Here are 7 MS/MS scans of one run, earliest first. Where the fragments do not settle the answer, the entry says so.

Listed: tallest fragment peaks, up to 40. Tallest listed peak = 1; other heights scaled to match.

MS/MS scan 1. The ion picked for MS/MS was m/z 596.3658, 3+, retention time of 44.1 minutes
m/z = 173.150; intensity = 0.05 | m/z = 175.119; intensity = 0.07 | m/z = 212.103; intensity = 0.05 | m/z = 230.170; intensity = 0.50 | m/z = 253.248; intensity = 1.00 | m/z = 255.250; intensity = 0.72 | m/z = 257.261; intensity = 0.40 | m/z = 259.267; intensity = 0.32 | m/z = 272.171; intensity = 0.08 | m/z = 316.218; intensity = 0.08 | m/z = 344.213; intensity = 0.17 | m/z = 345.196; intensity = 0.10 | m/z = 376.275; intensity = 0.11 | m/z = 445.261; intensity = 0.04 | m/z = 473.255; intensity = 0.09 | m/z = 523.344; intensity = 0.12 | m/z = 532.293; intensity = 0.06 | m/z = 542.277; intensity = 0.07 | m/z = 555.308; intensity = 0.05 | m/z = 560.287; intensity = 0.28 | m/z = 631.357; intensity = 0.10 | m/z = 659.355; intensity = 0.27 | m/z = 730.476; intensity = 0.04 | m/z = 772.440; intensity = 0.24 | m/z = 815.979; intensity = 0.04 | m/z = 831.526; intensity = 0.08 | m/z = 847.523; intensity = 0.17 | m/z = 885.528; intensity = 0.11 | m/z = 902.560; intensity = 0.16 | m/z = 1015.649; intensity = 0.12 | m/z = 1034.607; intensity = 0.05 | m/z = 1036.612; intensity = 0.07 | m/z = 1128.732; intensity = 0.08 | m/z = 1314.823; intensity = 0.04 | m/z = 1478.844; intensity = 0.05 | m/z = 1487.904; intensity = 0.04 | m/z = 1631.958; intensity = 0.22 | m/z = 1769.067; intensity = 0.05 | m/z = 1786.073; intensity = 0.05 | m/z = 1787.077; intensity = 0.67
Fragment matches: 175.119: y1 +R | 272.171: y2 +P | 730.476: y4 +TK[+229.1629] | 831.526: y5 +T | 902.560: y6 +A | 1015.649: y7 +L | 1128.732: y8 +L | 1314.823: y10 +SV | 345.196: b1 +[+229.1629]-D | 473.255: b2 +Q | 560.287: b3 +S | 659.355: b4 +V | 772.440: b5 +L | 885.528: b6 +L | 542.277: b3-H2O | 445.261: a2 | 532.293: a3 | 631.357: a4 | 1787.077: prec | 230.170: cleaved tag
Match: [+229.1629]-DQSVLLATTK[+229.1629]PR
How sure: very high, 99%
PTMs: a TMT 6/10/11-plex tag on the N-terminus and a TMT 6/10/11-plex tag on K10 | Calculated mass: 1786.0718 Da | Neutral mass: 1786.076 Da

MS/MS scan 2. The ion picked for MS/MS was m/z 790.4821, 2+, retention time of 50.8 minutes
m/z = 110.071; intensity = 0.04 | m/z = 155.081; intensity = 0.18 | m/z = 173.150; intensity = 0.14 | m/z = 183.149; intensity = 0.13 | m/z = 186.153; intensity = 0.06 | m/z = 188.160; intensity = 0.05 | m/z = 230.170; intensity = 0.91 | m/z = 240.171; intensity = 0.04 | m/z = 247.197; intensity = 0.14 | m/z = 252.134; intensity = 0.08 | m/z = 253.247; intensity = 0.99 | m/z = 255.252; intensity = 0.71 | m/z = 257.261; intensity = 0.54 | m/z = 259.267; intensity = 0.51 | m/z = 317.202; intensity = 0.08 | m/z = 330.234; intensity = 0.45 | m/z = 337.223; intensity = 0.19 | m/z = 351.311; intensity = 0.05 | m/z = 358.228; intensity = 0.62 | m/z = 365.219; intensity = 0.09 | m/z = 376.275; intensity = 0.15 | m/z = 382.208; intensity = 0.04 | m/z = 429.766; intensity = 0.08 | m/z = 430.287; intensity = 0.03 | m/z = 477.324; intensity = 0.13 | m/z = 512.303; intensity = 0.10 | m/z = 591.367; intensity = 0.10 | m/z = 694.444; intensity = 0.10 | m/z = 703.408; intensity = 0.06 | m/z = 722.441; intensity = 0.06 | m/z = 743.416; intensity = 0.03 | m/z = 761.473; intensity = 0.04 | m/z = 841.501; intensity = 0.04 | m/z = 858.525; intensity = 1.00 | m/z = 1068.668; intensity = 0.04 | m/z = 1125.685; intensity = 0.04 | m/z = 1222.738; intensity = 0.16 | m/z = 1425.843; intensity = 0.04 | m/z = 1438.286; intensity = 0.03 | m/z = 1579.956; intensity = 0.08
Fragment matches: 376.275: y1 +K[+229.1629] | 477.324: y2 +T | 591.367: y3 +N | 761.473: y5 +GL | 858.525: y6 +P | 429.766: y6²⁺ | 1068.668: y8 +PI | 1125.685: y9 +G | 1222.738: y10 +P | 358.228: b1 +[+229.1629]-Q | 512.303: b3 +PG | 722.441: b5 +PI | 841.501: y6-NH3 | 330.234: a1 | 694.444: a5 | 1579.956: prec | 252.134: int PGP | 365.219: int PGPI | 382.208: int PGLN | 230.170: cleaved tag
Match: [+229.1629]-QPGPIPGLNTK[+229.1629]
How sure: low, 50%
Close rivals: [+229.1629]-QPGPLPGLNTK[+229.1629] (low, 50%)
Neutral mass: 1578.950 Da

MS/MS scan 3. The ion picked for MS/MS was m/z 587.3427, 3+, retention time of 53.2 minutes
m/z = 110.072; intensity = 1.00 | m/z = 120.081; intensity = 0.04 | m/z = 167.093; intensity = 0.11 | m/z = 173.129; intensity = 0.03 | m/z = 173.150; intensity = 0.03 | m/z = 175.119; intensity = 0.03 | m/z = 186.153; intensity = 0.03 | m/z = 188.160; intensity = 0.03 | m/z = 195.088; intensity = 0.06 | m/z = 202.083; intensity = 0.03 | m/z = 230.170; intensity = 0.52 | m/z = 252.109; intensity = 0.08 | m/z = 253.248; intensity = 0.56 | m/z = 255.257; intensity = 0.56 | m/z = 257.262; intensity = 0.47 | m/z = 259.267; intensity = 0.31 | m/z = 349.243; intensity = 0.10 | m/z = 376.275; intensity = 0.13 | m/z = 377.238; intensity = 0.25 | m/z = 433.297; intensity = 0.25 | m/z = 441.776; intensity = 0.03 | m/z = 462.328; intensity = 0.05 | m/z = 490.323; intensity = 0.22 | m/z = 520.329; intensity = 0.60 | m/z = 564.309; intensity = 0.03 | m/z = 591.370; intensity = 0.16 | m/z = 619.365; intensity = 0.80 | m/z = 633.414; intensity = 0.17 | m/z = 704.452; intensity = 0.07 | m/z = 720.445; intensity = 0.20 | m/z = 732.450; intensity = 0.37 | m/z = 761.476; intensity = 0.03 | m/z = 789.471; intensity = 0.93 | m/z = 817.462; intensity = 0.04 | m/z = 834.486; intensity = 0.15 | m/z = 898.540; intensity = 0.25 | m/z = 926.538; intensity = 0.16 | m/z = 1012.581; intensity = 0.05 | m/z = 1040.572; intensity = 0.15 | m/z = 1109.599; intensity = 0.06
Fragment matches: 376.275: y1 +K[+229.1629] | 433.297: y2 +G | 520.329: y3 +S | 633.414: y4 +L | 720.445: y5 +S | 834.486: y6 +N | 377.238: b1 +[+229.1629]-F | 490.323: b2 +L | 619.365: b3 +E | 732.450: b4 +L | 789.471: b5 +G | 926.538: b6 +H | 1040.572: b7 +N | 564.309: b8²⁺ +S | 817.462: y6-NH3 | 1109.599: b8-H2O | 349.243: a1 | 462.328: a2 | 591.370: a3 | 704.452: a4 | 761.476: a5 | 898.540: a6 | 1012.581: a7 | 167.093: int GH-CO | 195.088: int GH | 202.083: int NS | 252.109: int HN | 110.072: immonium H | 120.081: immonium F | 230.170: cleaved tag
Match: [+229.1629]-FLELGHNSLSGK[+229.1629]
How sure: very high, 99%
PTMs: a TMT 6/10/11-plex tag on the N-terminus and a TMT 6/10/11-plex tag on K12 | Calculated mass: 1759.0034 Da | Neutral mass: 1759.006 Da

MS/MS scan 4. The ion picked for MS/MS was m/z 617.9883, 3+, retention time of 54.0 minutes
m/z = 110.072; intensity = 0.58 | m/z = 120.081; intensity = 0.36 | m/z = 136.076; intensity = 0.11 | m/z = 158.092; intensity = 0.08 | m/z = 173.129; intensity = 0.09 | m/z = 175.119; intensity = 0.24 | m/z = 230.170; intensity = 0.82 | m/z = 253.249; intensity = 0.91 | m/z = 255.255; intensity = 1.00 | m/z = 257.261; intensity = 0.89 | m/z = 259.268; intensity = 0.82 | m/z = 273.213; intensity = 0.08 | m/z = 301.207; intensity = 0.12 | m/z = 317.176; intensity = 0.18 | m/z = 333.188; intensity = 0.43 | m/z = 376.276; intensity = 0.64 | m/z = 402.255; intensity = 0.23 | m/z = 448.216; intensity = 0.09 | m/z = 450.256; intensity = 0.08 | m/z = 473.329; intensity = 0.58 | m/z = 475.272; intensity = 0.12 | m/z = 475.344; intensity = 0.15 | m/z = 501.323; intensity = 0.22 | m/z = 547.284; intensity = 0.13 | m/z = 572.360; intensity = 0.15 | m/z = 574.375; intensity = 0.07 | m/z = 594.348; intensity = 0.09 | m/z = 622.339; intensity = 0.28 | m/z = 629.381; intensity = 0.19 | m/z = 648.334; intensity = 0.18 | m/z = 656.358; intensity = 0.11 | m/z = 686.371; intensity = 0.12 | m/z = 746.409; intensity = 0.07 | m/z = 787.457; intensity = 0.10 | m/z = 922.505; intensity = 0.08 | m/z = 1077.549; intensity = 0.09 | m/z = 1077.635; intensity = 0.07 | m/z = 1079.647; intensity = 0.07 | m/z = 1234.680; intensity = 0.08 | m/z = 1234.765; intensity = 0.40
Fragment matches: 376.276: y1 +K[+229.1629] | 475.344: y2 +V | 475.272: b3 +[+229.1629]-SGT | 622.339: b4 +F | 594.348: a4 | 110.072: immonium H | 120.081: immonium F | 230.170: cleaved tag
Match: [+229.1629]-SGTFPLC[+45.9877]DGSHVK[+229.1629]
How sure: high, 90%
Neutral mass: 1850.943 Da

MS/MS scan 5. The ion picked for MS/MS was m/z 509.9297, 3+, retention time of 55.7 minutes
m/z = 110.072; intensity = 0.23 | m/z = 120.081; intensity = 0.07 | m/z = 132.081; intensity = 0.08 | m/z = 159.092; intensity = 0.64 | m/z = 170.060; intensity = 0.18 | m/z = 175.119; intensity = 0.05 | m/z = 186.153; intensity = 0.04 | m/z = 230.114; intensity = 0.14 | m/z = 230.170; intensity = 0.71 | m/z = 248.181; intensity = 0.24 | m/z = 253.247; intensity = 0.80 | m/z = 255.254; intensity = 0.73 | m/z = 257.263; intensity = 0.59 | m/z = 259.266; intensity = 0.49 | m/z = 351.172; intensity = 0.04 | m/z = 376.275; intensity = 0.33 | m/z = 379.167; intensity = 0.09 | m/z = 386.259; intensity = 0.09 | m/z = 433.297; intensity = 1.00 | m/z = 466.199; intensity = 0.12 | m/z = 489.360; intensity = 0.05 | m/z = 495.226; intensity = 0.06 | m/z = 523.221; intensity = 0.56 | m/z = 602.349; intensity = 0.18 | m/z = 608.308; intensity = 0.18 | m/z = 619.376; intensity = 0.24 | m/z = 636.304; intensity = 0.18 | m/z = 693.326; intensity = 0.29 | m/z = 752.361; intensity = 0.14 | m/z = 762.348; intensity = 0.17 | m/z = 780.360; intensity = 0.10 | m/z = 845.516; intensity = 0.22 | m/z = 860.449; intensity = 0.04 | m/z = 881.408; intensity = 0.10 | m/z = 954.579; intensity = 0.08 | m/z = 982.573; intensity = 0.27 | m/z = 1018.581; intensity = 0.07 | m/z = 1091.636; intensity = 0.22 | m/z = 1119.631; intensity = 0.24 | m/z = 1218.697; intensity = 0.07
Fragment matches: 376.275: y1 +K[+229.1629] | 433.297: y2 +G | 619.376: y3 +W | 379.167: b1 +[+229.1629]-C[+45.9877] | 466.199: b2 +S | 523.221: b3 +G | 636.304: b4 +L | 693.326: b5 +G | 780.360: b6 +S | 602.349: y3-NH3 | 762.348: b6-H2O | 351.172: a1 | 495.226: a3 | 608.308: a4 | 752.361: a6 | 159.092: immonium W | 230.170: cleaved tag
Match: [+229.1629]-C[+45.9877]SGLGSEWGK[+229.1629]
How sure: high, 90%
Neutral mass: 1526.767 Da

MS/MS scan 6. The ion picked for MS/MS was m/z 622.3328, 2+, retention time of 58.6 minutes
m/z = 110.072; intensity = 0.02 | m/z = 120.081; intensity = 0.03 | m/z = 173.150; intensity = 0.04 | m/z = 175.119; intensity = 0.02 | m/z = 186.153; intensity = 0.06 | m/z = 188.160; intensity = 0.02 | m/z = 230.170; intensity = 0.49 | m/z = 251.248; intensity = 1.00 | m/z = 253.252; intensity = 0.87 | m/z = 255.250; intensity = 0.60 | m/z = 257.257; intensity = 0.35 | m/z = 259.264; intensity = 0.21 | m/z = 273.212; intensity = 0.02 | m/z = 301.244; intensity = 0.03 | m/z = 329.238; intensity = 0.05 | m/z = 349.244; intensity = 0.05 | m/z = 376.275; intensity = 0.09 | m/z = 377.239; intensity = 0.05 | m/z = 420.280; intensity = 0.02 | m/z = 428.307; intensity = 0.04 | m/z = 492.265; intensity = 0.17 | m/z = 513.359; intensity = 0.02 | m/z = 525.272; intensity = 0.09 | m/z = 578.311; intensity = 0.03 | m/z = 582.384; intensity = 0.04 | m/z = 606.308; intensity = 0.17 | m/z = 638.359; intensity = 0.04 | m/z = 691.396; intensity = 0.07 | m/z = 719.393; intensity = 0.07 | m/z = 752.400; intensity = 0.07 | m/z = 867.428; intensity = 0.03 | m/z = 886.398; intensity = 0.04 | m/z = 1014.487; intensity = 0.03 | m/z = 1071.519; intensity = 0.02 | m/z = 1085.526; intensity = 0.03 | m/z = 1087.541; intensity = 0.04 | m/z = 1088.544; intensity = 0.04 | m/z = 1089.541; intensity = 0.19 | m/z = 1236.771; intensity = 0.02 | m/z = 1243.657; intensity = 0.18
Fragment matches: 376.275: y1 +K[+229.1629] | 525.272: y2 +C[+45.9877] | 638.359: y3 +L | 606.308: b4 | 719.393: b5 +L | 578.311: a4 | 691.396: a5 | 1243.657: prec | 120.081: immonium F | 230.170: cleaved tag
Match: [+229.1629]-GGFDLC[+45.9877]K[+229.1629]
How sure: high, 90%
Neutral mass: 1242.651 Da

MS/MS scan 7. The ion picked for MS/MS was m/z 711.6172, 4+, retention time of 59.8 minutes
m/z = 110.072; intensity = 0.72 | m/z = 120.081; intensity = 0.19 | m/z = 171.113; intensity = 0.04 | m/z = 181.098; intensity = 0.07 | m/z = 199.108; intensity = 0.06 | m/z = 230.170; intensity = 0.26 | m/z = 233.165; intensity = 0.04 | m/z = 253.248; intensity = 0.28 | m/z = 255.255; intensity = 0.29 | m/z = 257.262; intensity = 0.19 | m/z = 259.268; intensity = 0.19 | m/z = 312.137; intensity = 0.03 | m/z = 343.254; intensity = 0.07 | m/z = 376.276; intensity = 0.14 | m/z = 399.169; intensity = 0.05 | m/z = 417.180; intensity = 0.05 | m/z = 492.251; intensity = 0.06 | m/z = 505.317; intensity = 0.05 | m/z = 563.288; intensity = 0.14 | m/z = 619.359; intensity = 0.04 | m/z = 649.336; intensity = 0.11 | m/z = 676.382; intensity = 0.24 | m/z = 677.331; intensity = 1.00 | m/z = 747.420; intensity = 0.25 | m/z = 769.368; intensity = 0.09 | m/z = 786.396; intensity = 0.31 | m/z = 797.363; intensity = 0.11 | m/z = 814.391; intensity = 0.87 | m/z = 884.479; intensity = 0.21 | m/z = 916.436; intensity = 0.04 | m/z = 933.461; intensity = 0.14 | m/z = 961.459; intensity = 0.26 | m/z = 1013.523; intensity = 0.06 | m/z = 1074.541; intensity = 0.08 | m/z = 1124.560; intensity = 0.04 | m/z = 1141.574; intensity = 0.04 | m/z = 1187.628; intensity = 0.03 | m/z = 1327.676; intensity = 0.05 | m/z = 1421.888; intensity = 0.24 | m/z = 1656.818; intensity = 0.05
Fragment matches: 376.276: y1 +K[+229.1629] | 505.317: y2 +E | 619.359: y3 +N | 676.382: y4 +G | 747.420: y5 +A | 884.479: y6 +H | 1013.523: y7 +E | 1141.574: y8 +Q | 1327.676: y10 +SV | 1656.818: y13 +PTM | 343.254: b1 +[+229.1629]-I | 492.251: b2 +C[+45.9877] | 563.288: b3 +A | 677.331: b4 +N | 814.391: b5 +H | 961.459: b6 +F | 1074.541: b7 +I | 1187.628: b8 +I | 1124.560: y8-NH3 | 797.363: b5-NH3 | 649.336: a4 | 786.396: a5 | 933.461: a6 | 171.113: int PT-CO | 181.098: int PT-H2O | 199.108: int PT | 417.180: int PTMS | 110.072: immonium H | 120.081: immonium F | 230.170: cleaved tag
Match: [+229.1629]-IC[+45.9877]ANHFIIPTMSVQEHAGNEK[+229.1629]
How sure: high, 90%
Neutral mass: 2842.440 Da

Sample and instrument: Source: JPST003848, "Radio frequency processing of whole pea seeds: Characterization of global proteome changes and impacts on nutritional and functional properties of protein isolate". Sample source (organism): Lathyrus oleraceus subsp. oleraceus. Yellow pea seeds were treated with radio frequency processing and the protein isolate was analysed by TMT-labelled global proteomics. Runs are fractions of two TMT plexes; the mixed conditions are labelled within each run. The sample: material: seed protein isolate. Digested with trypsin. The data come from Q Exactive.